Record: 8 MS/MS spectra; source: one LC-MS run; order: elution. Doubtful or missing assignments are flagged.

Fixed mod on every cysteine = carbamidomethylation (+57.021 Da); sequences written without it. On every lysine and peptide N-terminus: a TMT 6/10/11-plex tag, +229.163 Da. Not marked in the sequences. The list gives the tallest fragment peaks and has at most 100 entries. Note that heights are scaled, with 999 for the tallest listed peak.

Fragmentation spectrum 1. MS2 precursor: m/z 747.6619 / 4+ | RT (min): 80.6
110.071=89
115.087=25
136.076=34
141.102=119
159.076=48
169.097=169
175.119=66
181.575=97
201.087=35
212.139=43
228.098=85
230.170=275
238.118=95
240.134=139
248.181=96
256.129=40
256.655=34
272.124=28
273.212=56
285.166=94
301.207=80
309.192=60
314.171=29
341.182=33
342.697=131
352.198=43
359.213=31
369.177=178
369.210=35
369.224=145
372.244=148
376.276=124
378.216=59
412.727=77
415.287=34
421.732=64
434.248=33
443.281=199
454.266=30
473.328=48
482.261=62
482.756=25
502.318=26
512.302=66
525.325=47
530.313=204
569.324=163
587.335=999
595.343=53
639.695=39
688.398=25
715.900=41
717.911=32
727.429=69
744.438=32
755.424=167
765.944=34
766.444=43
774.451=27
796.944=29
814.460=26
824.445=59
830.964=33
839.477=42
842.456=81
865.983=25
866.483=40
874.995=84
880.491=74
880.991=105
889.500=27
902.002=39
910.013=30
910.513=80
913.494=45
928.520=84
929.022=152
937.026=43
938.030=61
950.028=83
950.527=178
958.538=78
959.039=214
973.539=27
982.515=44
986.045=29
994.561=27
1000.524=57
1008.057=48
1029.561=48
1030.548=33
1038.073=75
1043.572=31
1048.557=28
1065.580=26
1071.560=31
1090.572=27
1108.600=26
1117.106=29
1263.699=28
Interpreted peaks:
175.119,y1 +R
369.224,y3 +PP
525.325,y4 +R
717.911,y12^2
774.451,y13^2 +I
910.013,y16^2 +AAE
958.538,y17^2 +P
301.207,b1 +A
372.244,b2 +A
443.281,b3 +A
530.313,b4 +S
587.335,b5 +G
755.424,b7 +PA
842.456,b8 +S
913.494,b9 +A
1000.524,b10 +S
1071.560,b11 +A
352.198,y3-NH3
1090.572,y9-NH3
765.944,y13-NH3^2
865.983,y15-NH3^2
950.028,y17-NH3^2
512.302,b4-H2O
569.324,b5-H2O
824.445,b8-H2O
982.515,b10-H2O
273.212,a1
415.287,a3
502.318,a4
727.429,a7
814.460,a8
1043.572,a11
141.102,int. PA-CO
159.076,int. AS
169.097,int. PA
201.087,int. AE
238.118,int. PAS-H2O
240.134,int. APA
256.129,int. PAS
272.124,int. AAE
314.171,int. AEI
369.177,int. PAAE
482.261,int. PAAEI
595.343,int. PAAEIL
230.170,cleaved tag
766.444,y13-NH3^2+i
866.483,y15-NH3^2+i
910.513,y16^2+i
950.527,y17-NH3^2+i
959.039,y17^2+i
Candidates, best first:
* AAASGPASASAPAAEILLTPAREERPPR picked at isotope +1: 99%

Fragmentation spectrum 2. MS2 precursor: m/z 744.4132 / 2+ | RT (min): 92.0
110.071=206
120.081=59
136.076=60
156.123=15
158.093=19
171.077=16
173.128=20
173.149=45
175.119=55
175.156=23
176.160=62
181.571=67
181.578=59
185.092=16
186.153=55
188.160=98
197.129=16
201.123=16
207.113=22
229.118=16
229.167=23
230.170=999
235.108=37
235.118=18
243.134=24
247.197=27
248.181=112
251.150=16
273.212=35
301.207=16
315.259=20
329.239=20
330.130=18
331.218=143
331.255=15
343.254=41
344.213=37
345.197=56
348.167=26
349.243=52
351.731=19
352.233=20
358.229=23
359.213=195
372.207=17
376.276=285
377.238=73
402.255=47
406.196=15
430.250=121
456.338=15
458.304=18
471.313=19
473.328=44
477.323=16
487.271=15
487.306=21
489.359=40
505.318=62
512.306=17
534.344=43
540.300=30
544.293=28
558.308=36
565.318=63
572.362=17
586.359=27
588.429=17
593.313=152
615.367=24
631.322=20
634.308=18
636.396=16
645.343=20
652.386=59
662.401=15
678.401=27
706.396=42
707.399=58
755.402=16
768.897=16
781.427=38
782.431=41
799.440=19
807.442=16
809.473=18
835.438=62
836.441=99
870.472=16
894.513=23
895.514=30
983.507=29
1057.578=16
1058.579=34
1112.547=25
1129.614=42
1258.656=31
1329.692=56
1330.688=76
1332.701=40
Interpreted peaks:
376.276,y1 +K
505.318,y2 +E
652.386,y3 +F
781.427,y4 +E
894.513,y5 +L
1057.578,y6 +Y
359.213,b1 +E
430.250,b2 +A
593.313,b3 +Y
706.396,b4 +L
835.438,b5 +E
487.306,y2-H2O
331.218,a1
402.255,a2
565.318,a3
678.401,a4
807.442,a5
406.196,int. YLE
120.081,imm. F
136.076,imm. Y
230.170,cleaved tag
707.399,b4+i
782.431,y4+i
836.441,b5+i
895.514,y5+i
1058.579,y6+i
Candidates, best first:
* EAYLEFEK picked at isotope +1: 99%

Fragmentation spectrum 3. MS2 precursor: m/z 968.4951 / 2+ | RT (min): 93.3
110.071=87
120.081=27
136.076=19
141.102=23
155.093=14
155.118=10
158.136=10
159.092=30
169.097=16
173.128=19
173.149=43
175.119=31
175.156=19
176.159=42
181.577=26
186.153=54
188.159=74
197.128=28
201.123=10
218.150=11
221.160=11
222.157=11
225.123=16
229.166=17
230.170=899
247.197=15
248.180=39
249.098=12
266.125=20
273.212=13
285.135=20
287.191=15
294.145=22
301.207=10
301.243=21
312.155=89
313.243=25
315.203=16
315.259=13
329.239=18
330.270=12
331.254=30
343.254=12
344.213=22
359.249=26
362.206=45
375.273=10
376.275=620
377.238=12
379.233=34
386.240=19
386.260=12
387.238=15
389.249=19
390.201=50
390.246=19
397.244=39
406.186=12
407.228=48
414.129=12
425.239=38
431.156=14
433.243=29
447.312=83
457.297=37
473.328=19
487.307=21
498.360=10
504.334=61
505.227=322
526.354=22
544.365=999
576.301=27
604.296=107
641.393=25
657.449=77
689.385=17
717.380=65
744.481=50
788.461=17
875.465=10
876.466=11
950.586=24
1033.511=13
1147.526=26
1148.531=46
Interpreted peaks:
376.275,y1 +K
504.334,y2 +Q
641.393,y3 +H
788.461,y4 +F
390.201,b1 +C
505.227,b2 +D
604.296,b3 +V
717.380,b4 +L
1147.526,b7 +WED
359.249,y1-NH3
487.307,y2-NH3
362.206,a1
576.301,a3
689.385,a4
431.156,int. WED
110.071,imm. H
120.081,imm. F
159.092,imm. W
230.170,cleaved tag
1148.531,b7+i
Candidates, best first:
* CDVLWEDFHQK picked at isotope +1: 99%

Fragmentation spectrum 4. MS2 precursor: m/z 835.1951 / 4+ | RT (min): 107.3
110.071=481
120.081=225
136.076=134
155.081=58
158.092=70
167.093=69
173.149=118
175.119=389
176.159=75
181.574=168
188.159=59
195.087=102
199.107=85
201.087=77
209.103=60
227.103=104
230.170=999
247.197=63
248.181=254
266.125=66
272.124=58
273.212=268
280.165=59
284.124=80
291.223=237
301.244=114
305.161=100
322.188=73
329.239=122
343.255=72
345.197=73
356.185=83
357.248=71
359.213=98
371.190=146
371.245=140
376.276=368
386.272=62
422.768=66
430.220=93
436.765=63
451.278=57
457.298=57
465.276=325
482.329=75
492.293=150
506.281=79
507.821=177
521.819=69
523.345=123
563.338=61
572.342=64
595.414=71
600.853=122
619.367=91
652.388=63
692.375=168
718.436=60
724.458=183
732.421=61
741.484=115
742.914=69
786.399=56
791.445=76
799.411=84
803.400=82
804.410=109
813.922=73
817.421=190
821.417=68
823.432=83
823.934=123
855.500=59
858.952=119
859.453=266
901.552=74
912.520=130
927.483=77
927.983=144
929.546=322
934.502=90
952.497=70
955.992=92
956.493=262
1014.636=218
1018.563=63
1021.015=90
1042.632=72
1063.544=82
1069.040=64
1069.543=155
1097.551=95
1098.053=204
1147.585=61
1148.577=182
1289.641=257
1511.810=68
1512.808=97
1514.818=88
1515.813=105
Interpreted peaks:
175.119,y1 +R
322.188,y2 +F
492.293,y4 +AV
692.375,y6 +AE
821.417,y7 +E
934.502,y8 +L
1063.544,y9 +E
1289.641,y11 +PE
823.432,y14^2 +LSR
858.952,y15^2 +A
927.483,y16^2 +H
955.992,y17^2 +G
1069.040,y19^2 +PE
1097.551,y20^2 +G
386.272,b1 +R
741.484,b4 +ILE
371.245,b4^2
436.765,b5^2 +M
929.546,b6 +G
465.276,b6^2
1042.632,b7 +I
521.819,b7^2
572.342,b8^2 +T
600.853,b9^2 +G
158.092,y1-NH3
305.161,y2-NH3
482.329,b2-NH3
595.414,b3-NH3
724.458,b4-NH3
855.500,b5-NH3
912.520,b6-NH3
563.338,b8-H2O^2
901.552,a6
1014.636,a7
266.125,int. GHA
272.124,int. AEA
284.124,int. GPE
110.071,imm. H
120.081,imm. F
230.170,cleaved tag
823.934,y14^2+i
859.453,y15^2+i
927.983,y16^2+i
956.493,y17^2+i
1069.543,y19^2+i
1098.053,y20^2+i
Candidates, best first:
* RILEMGITGPEGHALSRPEELEAEAVFR picked at isotope +1: 99%

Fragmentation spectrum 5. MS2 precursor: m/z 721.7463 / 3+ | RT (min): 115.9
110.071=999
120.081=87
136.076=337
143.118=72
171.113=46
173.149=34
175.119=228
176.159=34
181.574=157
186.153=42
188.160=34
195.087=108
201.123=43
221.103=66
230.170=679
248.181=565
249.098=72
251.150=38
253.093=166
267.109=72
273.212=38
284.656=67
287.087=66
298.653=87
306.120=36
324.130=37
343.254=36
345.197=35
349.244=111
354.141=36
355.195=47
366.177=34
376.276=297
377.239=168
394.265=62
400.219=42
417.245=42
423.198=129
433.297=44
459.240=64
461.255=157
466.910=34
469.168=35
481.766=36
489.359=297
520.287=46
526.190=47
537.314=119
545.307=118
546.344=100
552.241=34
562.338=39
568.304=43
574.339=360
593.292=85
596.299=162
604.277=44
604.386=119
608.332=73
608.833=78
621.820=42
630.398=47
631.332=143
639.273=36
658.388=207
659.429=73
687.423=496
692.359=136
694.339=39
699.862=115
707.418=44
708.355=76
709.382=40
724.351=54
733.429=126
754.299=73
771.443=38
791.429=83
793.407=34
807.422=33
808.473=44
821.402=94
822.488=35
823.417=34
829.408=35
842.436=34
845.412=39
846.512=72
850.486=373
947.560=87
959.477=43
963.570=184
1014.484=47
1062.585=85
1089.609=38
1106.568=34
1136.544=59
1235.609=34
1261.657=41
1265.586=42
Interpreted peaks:
376.276,y1 +K
489.359,y2 +I
604.386,y3 +D
733.429,y4 +E
846.512,y5 +L
947.560,y6 +T
1062.585,y7 +D
461.255,b3 +SGS
574.339,b4 +L
687.423,b5 +L
850.486,b6 +Y
963.570,b7 +L
608.332,b9^2 +HD
546.344,a4
659.429,a5
822.488,a6
354.141,int. HDT
366.177,int. LHD
110.071,imm. H
136.076,imm. Y
230.170,cleaved tag
608.833,b9^2+i
Candidates, best first:
* SGSLLYLHDTLEDIK picked at isotope +1: 90%

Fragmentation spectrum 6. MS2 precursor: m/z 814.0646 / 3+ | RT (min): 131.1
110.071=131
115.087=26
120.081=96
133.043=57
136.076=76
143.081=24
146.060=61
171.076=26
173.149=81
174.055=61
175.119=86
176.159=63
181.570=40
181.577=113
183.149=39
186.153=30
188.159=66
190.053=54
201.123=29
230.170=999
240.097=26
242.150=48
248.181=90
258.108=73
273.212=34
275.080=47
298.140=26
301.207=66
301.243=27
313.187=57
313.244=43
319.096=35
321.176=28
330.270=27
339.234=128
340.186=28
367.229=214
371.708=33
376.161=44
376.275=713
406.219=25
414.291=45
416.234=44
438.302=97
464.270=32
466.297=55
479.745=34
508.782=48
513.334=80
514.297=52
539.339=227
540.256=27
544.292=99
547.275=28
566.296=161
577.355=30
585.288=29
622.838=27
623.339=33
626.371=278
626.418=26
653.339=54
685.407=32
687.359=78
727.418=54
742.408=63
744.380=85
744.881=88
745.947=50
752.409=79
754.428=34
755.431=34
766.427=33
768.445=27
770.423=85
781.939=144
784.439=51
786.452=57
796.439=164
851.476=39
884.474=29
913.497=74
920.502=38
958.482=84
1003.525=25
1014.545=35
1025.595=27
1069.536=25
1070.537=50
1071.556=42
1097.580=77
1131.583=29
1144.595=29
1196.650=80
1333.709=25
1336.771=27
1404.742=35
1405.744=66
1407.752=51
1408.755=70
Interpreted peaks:
175.119,y1 +R
540.256,y3 +FW[Dioxidation]
653.339,y4 +L
752.409,y5 +V
851.476,y6 +V
367.229,b1 +H
514.297,b2 +F
742.408,b4 +ID
371.708,b4^2
958.482,b6 +SE
479.745,b6^2
376.161,y2-NH3
406.219,b5-H2O^2
339.234,a1
110.071,imm. H
120.081,imm. F
133.043,imm. C(cam)
230.170,cleaved tag
Candidates, best first:
* HFIDSELECNDVVLFW[Dioxidation]R: 75%

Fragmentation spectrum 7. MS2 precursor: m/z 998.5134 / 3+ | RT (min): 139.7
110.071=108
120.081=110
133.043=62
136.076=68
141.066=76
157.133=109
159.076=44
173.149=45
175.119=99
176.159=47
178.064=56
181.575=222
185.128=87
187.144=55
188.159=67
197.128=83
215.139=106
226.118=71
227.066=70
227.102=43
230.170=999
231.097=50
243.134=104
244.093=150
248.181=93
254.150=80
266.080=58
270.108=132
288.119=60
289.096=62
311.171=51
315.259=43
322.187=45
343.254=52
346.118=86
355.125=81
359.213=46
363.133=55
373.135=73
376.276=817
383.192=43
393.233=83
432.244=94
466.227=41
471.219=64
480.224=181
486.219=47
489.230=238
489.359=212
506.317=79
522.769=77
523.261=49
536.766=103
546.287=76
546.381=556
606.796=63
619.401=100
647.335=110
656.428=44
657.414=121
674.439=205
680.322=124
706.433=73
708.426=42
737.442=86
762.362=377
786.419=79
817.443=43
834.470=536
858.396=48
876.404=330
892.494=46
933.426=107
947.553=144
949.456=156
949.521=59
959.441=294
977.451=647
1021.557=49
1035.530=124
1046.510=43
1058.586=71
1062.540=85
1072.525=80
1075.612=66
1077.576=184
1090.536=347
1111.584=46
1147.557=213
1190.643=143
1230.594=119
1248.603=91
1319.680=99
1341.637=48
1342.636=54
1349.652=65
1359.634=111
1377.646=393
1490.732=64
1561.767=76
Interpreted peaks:
376.276,y1 +K
489.359,y2 +L
546.381,y3 +G
674.439,y4 +Q
834.470,y5 +C
947.553,y6 +I
1075.612,y7 +Q
1190.643,y8 +D
1319.680,y9 +E
432.244,b1 +W[Oxidation]
546.287,b2 +N
647.335,b3 +T
762.362,b4 +D
876.404,b5 +N
977.451,b6 +T
1090.536,b7 +L
1147.557,b8 +G
1248.603,b9 +T
1377.646,b10 +E
1490.732,b11 +I
1561.767,b12 +A
656.428,y4-H2O
657.414,y4-NH3
817.443,y5-NH3
1058.586,y7-NH3
858.396,b5-H2O
959.441,b6-H2O
1072.525,b7-H2O
1230.594,b9-H2O
1359.634,b10-H2O
949.456,a6
1062.540,a7
1349.652,a10
141.066,int. GT-H2O
157.133,int. IA-CO
159.076,int. GT
185.128,int. IA
187.144,int. TL-CO
197.128,int. TL-H2O
215.139,int. TL
231.097,int. TE
243.134,int. EI
244.093,int. DQ
270.108,int. GTE-H2O
288.119,int. GTE
289.096,int. CQ
346.118,int. CQG
355.125,int. EDQ-H2O
373.135,int. EDQ
486.219,int. IEDQ
133.043,imm. C(cam)
230.170,cleaved tag
Candidates, best first:
* W[Oxidation]NTDNTLGTEIAIEDQICQGLK: 90%

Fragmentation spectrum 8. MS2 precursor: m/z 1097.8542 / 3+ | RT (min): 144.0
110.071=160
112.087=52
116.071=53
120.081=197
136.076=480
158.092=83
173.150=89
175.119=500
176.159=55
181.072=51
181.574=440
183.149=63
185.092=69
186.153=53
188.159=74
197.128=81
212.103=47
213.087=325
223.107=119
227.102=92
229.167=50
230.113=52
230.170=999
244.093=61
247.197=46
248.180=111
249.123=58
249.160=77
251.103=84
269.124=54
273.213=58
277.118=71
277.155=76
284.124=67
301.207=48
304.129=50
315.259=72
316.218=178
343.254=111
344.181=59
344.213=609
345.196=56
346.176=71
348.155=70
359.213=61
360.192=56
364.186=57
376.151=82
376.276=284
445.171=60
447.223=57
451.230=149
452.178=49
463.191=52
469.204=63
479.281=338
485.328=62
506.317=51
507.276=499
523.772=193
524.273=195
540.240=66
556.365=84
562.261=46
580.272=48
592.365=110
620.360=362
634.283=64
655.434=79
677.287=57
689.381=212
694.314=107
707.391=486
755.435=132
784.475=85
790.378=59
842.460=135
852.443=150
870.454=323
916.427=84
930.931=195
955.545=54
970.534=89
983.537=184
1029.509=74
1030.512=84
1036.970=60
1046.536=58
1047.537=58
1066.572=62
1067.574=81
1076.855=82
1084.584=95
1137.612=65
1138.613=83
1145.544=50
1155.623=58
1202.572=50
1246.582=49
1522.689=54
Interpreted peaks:
175.119,y1 +R
451.230,y3 +FE
580.272,y4 +E
694.314,y5 +N
344.213,b1 +N
507.276,b2 +Y
620.360,b3 +L
707.391,b4 +S
870.454,b5 +Y
983.537,b6 +L
1084.584,b7 +T
1155.623,b8 +A
158.092,y1-NH3
562.261,y4-H2O
677.287,y5-NH3
1046.536,y8-CH4SO
689.381,b4-H2O
852.443,b5-H2O
1066.572,b7-H2O
1137.612,b8-H2O
316.218,a1
479.281,a2
592.365,a3
842.460,a5
955.545,a6
185.092,int. PD-CO
213.087,int. PD
223.107,int. SY-CO
244.093,int. NE
249.123,int. FE-CO
249.160,int. YL-CO
251.103,int. SY
277.118,int. FE
277.155,int. YL
284.124,int. APD
346.176,int. YLS-H2O
348.155,int. AFE
364.186,int. YLS
376.151,int. PDY
469.204,int. YSAF
112.087,imm. R-NH3
120.081,imm. F
136.076,imm. Y
230.170,cleaved tag
1047.537,y8-CH4SO+i
1067.574,b7-H2O+i
1138.613,b8-H2O+i
Candidates, best first:
* NYLSYLTAPDYSAFETDIM[Oxidation]RNEFER picked at isotope +1: 95%

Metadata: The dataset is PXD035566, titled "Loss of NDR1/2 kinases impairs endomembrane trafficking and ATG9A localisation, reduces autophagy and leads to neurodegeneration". The sample derives from Mus musculus. The sample: strain: C57BL/6J background; material: hippocampus; time: postnatal day 20; extract: total proteome (phospho-enrichment flow-through), high-pH reversed-phase fraction; tmt mix: 5 control and 5 Ndr1/2 double knockout hippocampi; fraction: high-pH fraction 4. Cleavage enzyme: trypsin. Instrument = Orbitrap Eclipse; fragmentation = HCD.